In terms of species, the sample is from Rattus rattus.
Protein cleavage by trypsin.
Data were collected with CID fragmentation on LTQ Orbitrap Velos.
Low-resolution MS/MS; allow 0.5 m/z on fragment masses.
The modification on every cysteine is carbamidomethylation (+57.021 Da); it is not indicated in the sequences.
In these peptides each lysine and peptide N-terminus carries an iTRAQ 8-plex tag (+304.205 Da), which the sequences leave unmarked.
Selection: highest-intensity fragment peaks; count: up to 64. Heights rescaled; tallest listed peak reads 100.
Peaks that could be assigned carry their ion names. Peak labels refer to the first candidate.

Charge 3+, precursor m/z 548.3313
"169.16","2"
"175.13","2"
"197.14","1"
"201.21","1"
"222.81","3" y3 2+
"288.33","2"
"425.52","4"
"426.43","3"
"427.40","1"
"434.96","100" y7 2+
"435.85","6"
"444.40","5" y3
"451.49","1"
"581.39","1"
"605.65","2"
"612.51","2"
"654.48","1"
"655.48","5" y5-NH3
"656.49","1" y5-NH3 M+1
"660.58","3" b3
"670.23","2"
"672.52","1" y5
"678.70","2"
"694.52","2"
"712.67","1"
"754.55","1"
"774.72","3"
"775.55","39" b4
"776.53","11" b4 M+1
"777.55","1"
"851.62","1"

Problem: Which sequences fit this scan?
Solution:
* EIIDPVLDRIR, probability 99%